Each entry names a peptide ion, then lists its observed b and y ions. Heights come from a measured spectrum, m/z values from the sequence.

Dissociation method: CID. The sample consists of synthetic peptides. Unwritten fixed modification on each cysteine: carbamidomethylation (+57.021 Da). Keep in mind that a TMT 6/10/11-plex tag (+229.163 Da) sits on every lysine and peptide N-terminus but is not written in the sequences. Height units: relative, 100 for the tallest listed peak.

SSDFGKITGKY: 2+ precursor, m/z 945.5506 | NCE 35
317.202 2 b1
404.234 2 b2
519.261 44 b3
539.339 7 y2
540.808 6 b6²⁺
584.379 2 y6²⁺
596.361 17 y3
597.350 4 b7²⁺
612.889 5 y7²⁺
647.874 3 b8²⁺
666.330 5 b4
676.385 2 b9²⁺
686.424 100 y8²⁺
697.408 23 y4
723.351 2 b5
743.937 7 y9²⁺
787.453 13 y10²⁺
810.492 20 y5
855.014 71 b10²⁺
1080.609 19 b6
1167.750 4 y6
1193.693 16 b7
1224.772 12 y7
1294.741 10 b8
1351.762 3 b9
1371.840 51 y8
1486.867 2 y9
1573.899 4 y10

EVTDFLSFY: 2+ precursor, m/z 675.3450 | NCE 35
329.150 64 y2
416.182 36 y3
529.266 18 y4
821.424 27 b5
934.508 91 b6
1021.540 100 b7
1168.609 9 b8

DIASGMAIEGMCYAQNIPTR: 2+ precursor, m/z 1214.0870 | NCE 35
345.197 11 b1
373.219 10 y3
458.281 17 b2
486.303 5 y4
529.318 21 b3
600.346 6 y5
616.350 18 b4
655.803 5 y11²⁺
673.372 30 b5
728.405 10 y6
776.866 13 y13²⁺
799.442 14 y7
804.412 49 b6
875.449 69 b7
962.505 16 y8
988.534 57 b8
1041.992 2 y19²⁺
1117.576 68 b9
1122.536 31 y9
1174.598 19 b10
1253.577 13 y10
1305.638 15 b11
1310.598 100 y11
1439.641 75 y12
1465.669 8 b12
1552.725 39 y13
1623.762 41 y14
1628.732 7 b13
1699.769 10 b14
1754.802 8 y15
1811.824 26 y16
1827.828 6 b15
1898.856 25 y17
1941.871 8 b16
1969.893 21 y18

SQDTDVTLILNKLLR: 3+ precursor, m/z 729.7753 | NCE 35
288.203 3 y2
317.202 6 b1
379.776 5 y4²⁺
401.287 5 y3
436.798 3 y5²⁺
445.261 6 b2
493.340 9 y6²⁺
549.882 12 y7²⁺
560.288 62 b3
606.424 11 y8²⁺
656.948 14 y9²⁺
661.335 6 b4
706.482 77 y10²⁺
758.545 9 y4
763.995 6 y11²⁺
776.362 71 b5
814.519 95 y12²⁺
872.033 9 y13²⁺
872.588 27 y5
875.431 14 b6
894.019 27 b12²⁺
936.062 15 y14²⁺
950.561 36 b13²⁺
976.478 17 b7
985.672 32 y6
1007.103 100 b14²⁺
1089.562 15 b8
1098.756 17 y7
1202.647 6 b9
1211.840 6 y8
1312.888 8 y9
1315.731 3 b10
1411.956 3 y10

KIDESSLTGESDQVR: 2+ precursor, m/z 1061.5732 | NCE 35
402.246 25 y3
517.273 2 y4
587.428 24 b1
604.305 18 y5
616.369 4 b7²⁺
654.307 1 y12²⁺
666.892 3 b8²⁺
695.403 5 b9²⁺
700.512 8 b2
733.348 3 y6
759.924 3 b10²⁺
768.363 2 y14²⁺
790.369 7 y7
815.539 100 b3
860.954 19 b12²⁺
891.417 5 y8
924.983 8 b13²⁺
944.582 26 b4
974.517 26 b14²⁺
1004.501 8 y9
1031.614 32 b5
1091.533 7 y10
1118.646 4 b6
1178.565 21 y11
1231.730 4 b7
1307.607 68 y12
1332.777 3 b8
1389.799 1 b9
1422.634 15 y13
1518.842 19 b10
1535.718 12 y14
1720.901 24 b12
1848.959 3 b13
1948.027 9 b14